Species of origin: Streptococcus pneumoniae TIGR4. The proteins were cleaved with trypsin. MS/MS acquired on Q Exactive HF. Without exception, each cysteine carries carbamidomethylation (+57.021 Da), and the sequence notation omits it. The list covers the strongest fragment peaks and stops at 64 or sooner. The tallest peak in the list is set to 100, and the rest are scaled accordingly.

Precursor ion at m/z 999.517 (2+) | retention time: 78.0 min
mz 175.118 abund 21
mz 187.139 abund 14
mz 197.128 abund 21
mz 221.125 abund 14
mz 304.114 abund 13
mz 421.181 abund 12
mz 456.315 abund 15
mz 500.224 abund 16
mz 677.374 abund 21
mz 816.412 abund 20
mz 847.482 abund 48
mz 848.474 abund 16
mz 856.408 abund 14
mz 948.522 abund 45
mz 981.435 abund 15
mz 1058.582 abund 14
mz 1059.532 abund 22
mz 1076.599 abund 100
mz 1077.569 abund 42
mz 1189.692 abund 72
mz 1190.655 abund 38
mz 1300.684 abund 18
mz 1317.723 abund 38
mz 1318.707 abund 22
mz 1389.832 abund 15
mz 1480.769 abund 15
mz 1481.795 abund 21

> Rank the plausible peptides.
{"LTSDTYQIQTGINQFLR": "99%"}

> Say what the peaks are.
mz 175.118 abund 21 y1
mz 187.139 abund 14 ?
mz 197.128 abund 21 b2-H2O
mz 221.125 abund 14 ?
mz 304.114 abund 13 int(TSD)
mz 421.181 abund 12 ?
mz 456.315 abund 15 ?
mz 500.224 abund 16 ?
mz 677.374 abund 21 y5
mz 816.412 abund 20 ?
mz 847.482 abund 48 y7
mz 848.474 abund 16 ?
mz 856.408 abund 14 ?
mz 948.522 abund 45 y8
mz 981.435 abund 15 ?
mz 1058.582 abund 14 y9-H2O
mz 1059.532 abund 22 ?
mz 1076.599 abund 100 y9
mz 1077.569 abund 42 ?
mz 1189.692 abund 72 y10
mz 1190.655 abund 38 ?
mz 1300.684 abund 18 y11-NH3
mz 1317.723 abund 38 y11
mz 1318.707 abund 22 ?
mz 1389.832 abund 15 ?
mz 1480.769 abund 15 y12
mz 1481.795 abund 21 ?

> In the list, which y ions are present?
y1, y5, y7, y8, y9, y10, y11 and y12.

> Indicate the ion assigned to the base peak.
The signal at m/z 1076.599 corresponds to y9, namely the last 9 residues (QTGINQFLR), charge 1+.